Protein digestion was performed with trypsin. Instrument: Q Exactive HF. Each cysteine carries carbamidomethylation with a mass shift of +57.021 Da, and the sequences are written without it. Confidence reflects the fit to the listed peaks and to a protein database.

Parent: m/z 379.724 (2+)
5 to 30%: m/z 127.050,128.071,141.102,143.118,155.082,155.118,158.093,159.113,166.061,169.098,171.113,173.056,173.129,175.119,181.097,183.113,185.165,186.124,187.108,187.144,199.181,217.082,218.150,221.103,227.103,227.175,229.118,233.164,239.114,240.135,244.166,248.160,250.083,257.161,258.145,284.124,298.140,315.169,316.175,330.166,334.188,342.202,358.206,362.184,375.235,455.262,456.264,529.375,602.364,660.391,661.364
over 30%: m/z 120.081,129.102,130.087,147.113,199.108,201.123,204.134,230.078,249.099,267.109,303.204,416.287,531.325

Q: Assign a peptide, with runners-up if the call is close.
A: GGDILVGK
Assignment confidence: 0.99

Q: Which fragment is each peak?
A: [(129.102, "y1-H2O"), (130.087, "y1-NH3"), (147.113, "y1"), (186.124, "y2-H2O"), (187.108, "y2-NH3"), (204.134, "y2"), (230.078, "b3"), (303.204, "y3"), (342.202, "internal DIL"), (416.287, "y4"), (529.375, "y5")]

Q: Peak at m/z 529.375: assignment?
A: m/z 529.375 corresponds to y5, i.e. the last 5 residues (ILVGK), charge 1+.

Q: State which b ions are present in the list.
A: b3.